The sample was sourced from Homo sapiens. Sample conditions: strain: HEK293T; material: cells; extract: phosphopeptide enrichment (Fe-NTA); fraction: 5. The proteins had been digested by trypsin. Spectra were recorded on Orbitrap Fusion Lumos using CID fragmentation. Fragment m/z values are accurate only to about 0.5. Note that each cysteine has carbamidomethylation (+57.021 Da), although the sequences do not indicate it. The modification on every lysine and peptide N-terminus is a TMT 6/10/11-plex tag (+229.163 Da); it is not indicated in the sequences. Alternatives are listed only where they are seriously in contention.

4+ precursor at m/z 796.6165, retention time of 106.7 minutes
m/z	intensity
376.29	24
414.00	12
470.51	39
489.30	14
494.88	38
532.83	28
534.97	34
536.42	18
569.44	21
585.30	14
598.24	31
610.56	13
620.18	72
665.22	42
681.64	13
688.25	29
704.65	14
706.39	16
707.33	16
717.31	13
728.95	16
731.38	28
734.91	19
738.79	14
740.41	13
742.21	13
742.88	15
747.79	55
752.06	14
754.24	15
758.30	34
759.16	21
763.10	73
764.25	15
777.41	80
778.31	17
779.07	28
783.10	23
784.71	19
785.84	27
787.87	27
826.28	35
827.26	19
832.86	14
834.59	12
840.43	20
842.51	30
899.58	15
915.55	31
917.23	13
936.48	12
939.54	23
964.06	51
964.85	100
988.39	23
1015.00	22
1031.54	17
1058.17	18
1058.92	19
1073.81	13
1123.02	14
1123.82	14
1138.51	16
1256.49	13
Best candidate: PSPSPMIESTPM[+15.9949]SIAGDAT[+79.9663]PLLDEMDR
Certainty: 0.70
Alternatives: PSPSPMIEST[+79.9663]PM[+15.9949]SIAGDATPLLDEMDR (0.10); PSPSPMIES[+79.9663]TPM[+15.9949]SIAGDATPLLDEMDR (0.05); PSPSPMIESTPM[+15.9949]S[+79.9663]IAGDATPLLDEMDR (0.05)
The site of the modification is ambiguous.
Source protein: Transcription elongation factor SPT6 (SUPT6H, Q7KZ85)
Residues: 1700-1726
Neutral mass: 3182.437 Da
Identified fragments under the best match:
376.29	24	unknown
414.00	12	unknown
470.51	39	unknown
489.30	14	unknown
494.88	38	y8++
532.83	28	unknown
534.97	34	unknown
536.42	18	unknown
569.44	21	unknown
585.30	14	y9++
598.24	31	b4
610.56	13	unknown
620.18	72	unknown
665.22	42	y5
681.64	13	unknown
688.25	29	unknown
704.65	14	unknown
706.39	16	unknown
707.33	16	unknown
717.31	13	unknown
728.95	16	unknown
731.38	28	unknown
734.91	19	unknown
738.79	14	unknown
740.41	13	unknown
742.21	13	y13++
742.88	15	unknown
747.79	55	unknown
752.06	14	unknown
754.24	15	unknown
758.30	34	unknown
759.16	21	unknown
763.10	73	unknown
764.25	15	unknown
777.41	80	unknown
778.31	17	y6
779.07	28	unknown
783.10	23	unknown
784.71	19	unknown
785.84	27	unknown
787.87	27	unknown
826.28	35	b6
827.26	19	b6 isotope
832.86	14	unknown
834.59	12	unknown
840.43	20	unknown
842.51	30	y15++
899.58	15	unknown
915.55	31	unknown
917.23	13	unknown
936.48	12	unknown
939.54	23	b7
964.06	51	unknown
964.85	100	y17++
988.39	23	y8
1015.00	22	y18++
1031.54	17	unknown
1058.17	18	unknown
1058.92	19	y19++
1073.81	13	unknown
1123.02	14	y20++
1123.82	14	unknown
1138.51	16	unknown
1256.49	13	b10